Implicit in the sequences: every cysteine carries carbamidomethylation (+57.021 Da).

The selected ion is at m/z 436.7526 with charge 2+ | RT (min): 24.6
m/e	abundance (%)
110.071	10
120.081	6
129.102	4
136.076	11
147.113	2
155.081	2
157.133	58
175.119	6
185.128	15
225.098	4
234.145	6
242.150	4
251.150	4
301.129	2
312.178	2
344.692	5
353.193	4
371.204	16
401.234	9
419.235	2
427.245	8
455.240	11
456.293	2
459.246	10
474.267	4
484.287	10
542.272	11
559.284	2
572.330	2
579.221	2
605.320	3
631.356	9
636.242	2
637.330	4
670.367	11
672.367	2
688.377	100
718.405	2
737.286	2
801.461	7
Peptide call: ALGFLHSK (confidence 99%)
Mods: none; Chemical formula: C41H65N11O10; Calculated mass: 871.4916 Da; Mass error: -1.1 ppm; Share of listed intensity explained: 79%; Bonds covered: 7 of 7; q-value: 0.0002; From protein: Integrator complex subunit 12 (INTS12, Q96CB8); Residues: 16-23
Matched peaks:
imm. H: 110.07
imm. F: 120.08
y1-H2O: 129.10
y1: 147.11
a2: 157.13
b2: 185.13
internal-HS: 225.10
y2: 234.15
b3: 242.15
internal-LH: 251.15
y6++: 344.69
y3-H2O: 353.19
y3: 371.20
y7++: 401.23
internal-GFLH: 455.24
y4: 484.29
y5: 631.36
y6-H2O: 670.37
y6: 688.38
y7: 801.46

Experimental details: The sample was taken from Homo sapiens. The protease used was trypsin. Mass spectrometer: Orbitrap Fusion Lumos. Fragmentation method: HCD.